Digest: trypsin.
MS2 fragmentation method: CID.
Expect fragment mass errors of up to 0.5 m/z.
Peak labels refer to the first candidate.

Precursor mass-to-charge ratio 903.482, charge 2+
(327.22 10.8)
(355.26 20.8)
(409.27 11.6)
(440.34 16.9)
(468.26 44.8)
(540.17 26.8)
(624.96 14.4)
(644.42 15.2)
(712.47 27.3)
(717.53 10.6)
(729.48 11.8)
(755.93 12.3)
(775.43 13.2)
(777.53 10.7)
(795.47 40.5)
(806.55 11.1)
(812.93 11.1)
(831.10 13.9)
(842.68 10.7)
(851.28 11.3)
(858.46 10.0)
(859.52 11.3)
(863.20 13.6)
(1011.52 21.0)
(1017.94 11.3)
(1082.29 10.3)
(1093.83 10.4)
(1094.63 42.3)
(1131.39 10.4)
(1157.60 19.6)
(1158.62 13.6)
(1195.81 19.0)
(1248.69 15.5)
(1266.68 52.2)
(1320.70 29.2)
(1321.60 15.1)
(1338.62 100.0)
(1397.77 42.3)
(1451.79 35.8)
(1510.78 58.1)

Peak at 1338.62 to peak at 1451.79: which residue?
The interval measures 113.17 and matches leucine or isoleucine (L/I), residue mass 113.08.

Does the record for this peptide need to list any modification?
None to report.

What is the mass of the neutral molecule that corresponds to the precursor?
1804.949 Da; that is (m/z − 1.00728) times 2.

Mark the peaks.
409.27 = y3 +LNY, 540.17 = y4 +M, 712.47 = y6 +TA, 1011.52 = y8 +LW, 1338.62 = y11 +PTE, 1451.79 = y12 +L, 355.26 = b4, 468.26 = b5 +L, 795.47 = b8 +PTE, 1094.63 = b10 +LW, 1195.81 = b11 +T, 1266.68 = b12 +A, 1397.77 = b13 +M, 1510.78 = b14 +L, 1320.70 = y11-H2O, 777.53 = b8-H2O, 1248.69 = b12-H2O, 327.22 = a4, 440.34 = a5

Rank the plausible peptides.
AGLILPTELWTAMLNY
Match confidence: 0.99
Other contenders: none close

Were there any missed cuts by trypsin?
It has none.

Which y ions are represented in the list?
y3, y4, y6, y8, y11 and y12.